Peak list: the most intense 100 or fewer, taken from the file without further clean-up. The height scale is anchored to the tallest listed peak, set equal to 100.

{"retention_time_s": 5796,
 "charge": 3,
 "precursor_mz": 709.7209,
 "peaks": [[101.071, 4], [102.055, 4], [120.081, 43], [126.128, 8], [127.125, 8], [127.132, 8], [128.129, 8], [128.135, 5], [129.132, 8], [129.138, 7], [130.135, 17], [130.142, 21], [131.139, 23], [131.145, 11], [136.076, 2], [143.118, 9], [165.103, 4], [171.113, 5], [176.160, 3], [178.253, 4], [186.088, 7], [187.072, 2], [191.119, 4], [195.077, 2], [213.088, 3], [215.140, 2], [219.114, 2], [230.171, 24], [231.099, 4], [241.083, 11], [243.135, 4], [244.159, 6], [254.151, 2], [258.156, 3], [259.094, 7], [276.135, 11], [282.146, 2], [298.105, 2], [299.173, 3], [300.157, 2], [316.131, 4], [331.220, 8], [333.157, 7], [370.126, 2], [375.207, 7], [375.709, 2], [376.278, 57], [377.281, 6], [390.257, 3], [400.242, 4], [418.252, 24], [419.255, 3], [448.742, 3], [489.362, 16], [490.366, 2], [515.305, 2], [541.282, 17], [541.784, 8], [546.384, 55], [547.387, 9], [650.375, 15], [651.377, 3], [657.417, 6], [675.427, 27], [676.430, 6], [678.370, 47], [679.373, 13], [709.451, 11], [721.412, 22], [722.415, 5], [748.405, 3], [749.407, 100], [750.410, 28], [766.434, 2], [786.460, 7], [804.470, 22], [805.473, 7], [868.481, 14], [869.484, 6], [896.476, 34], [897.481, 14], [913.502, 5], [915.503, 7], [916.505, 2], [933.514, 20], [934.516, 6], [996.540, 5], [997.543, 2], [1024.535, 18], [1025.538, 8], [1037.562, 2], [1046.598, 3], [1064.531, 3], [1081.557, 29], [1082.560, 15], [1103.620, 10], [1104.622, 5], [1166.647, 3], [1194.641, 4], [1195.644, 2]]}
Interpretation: [+229.1629]-TSPYAFQGLEEEGLK[+229.1629]
Probability correct: 99%
Alternative assignments: none
Formula: C91[13C]8H153N19[15N]2O30
Monoisotopic mass: 2126.1301 Da
Mass error: +5.0 ppm
Matched intensity: 91%
Backbone bonds with an ion: 14 of 14
Protein: Phospho-2-dehydro-3-deoxyheptonate aldolase (Dhaf_3394, B8FPI0)
Position in protein: 134-148
Measured neutral mass: 2126.141 Da
Stretches of unproven order: none
Annotated peaks:
749.407 b5
376.278 y1
546.384 y3
678.370 b4
120.081 imm F
896.476 b6
1081.557 b8
750.410 b5+i
675.427 y4
418.252 b2
230.171 intact tag
131.139 tag reporter
721.412 a5
804.470 y5
130.142 tag reporter
933.514 y6
1024.535 b7
130.135 tag reporter
489.362 y2
1082.560 b8+i
650.375 a4
897.481 b6+i
868.481 a6
679.373 b4+i
241.083 int(EE-H2O)
276.135 int(FQ)
131.145 tag reporter
1103.620 y8
143.118 int(GL-CO)
547.387 y3+i
128.129 tag reporter
129.132 tag reporter
126.128 tag reporter
331.220 b1
127.132 tag reporter
1025.538 b7+i
127.125 tag reporter
915.503 y6-H2O
129.138 tag reporter
805.473 y5+i
186.088 int(QG)
259.094 int(EE)
786.460 y5-H2O
333.157 int(FQG)
934.516 y6+i
676.430 y4+i
657.417 y4-H2O
869.484 a6+i
377.281 y1+i
722.415 a5+i
996.540 a7
1104.622 y8+i
171.113 int(GL)
128.135 tag reporter
1194.641 b9
243.135 int(LE)
231.099 int(EE-CO)
191.119 int(AF-CO)
400.242 b2-H2O
102.055 imm E
101.071 imm Q
390.257 a2
1064.531 b8-NH3
1166.647 a9
419.255 b2+i
299.173 int(QGL)
1046.598 y7
651.377 a4+i
916.505 y6-H2O+i
282.146 int(GLE-H2O)
1195.644 b9+i
490.366 y2+i
515.305 b3
300.157 int(GLE)
136.076 imm Y
997.543 a7+i
215.140 int(LE-CO)
187.072 int(EG)
219.114 int(AF)

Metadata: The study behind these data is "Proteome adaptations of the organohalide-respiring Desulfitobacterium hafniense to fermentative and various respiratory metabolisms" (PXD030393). Species: Desulfitobacterium hafniense DCB-2. Proteins were cut into peptides with trypsin. Setup: Orbitrap Fusion Lumos, HCD.